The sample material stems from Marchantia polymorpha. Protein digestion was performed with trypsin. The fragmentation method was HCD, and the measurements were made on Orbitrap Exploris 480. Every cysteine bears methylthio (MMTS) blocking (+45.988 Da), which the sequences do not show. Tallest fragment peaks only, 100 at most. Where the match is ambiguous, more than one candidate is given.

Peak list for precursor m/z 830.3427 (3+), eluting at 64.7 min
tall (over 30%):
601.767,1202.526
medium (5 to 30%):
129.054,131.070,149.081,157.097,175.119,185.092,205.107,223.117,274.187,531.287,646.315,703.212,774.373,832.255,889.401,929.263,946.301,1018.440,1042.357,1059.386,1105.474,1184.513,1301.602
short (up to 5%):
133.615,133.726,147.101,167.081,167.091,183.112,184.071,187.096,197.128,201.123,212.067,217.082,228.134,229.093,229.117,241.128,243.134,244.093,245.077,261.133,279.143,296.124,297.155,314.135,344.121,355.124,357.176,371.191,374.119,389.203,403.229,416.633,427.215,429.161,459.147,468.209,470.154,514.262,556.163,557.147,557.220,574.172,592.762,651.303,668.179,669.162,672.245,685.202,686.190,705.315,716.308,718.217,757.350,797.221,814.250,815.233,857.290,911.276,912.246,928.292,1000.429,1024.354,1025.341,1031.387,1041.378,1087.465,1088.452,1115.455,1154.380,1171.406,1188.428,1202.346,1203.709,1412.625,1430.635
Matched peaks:
175.119 → y1 +R
274.187 → y2 +V
403.229 → y3 +E
531.287 → y4 +Q
646.315 → y5 +D
774.373 → y6 +Q
889.401 → y7 +D
1018.440 → y8 +E
1105.474 → y9 +S
1202.526 → y10 +P
601.767 → y10^2+
1301.602 → y11 +V
651.303 → y11^2+
1430.635 → y12 +E
229.093 → b2 +NN
344.121 → b3 +D
459.147 → b4 +D
574.172 → b5 +D
703.212 → b6 +E
832.255 → b7 +E
946.301 → b8 +N
1059.386 → b9 +I
1188.428 → b10 +E
514.262 → y4-NH3
757.350 → y6-NH3
1000.429 → y8-H2O
1087.465 → y9-H2O
1088.452 → y9-NH3
1184.513 → y10-H2O
592.762 → y10-H2O^2+
1412.625 → y12-H2O
212.067 → b2-NH3
556.163 → b5-H2O
557.147 → b5-NH3
685.202 → b6-H2O
686.190 → b6-NH3
814.250 → b7-H2O
815.233 → b7-NH3
928.292 → b8-H2O
1041.378 → b9-H2O
1042.357 → b9-NH3
1171.406 → b10-NH3
1031.387 → a9
157.097 → PS-CO internal
167.081 → PS-H2O internal
185.092 → PS internal
197.128 → VP internal
201.123 → EV-CO internal
217.082 → SE internal
228.134 → NI internal
229.117 → EV internal
243.134 → IE internal
244.093 → EN internal
245.077 → DE internal
296.124 → PSE-H2O internal
314.135 → PSE internal
357.176 → ENI internal
374.119 → DEE internal
429.161 → PSED internal
557.220 → PSEDQ internal
672.245 → PSEDQD internal
Leading candidate: NNDDDEENIEVPSEDQDQEVR
ID confidence: almost certain
Chemical formula: C97H149N29O48; Calculated mass: 2488.0110 Da; Explained intensity: 77%; Bonds covered: 19 of 20; Precursor neutral mass: 2488.006 Da; Residues the ladder does not order: none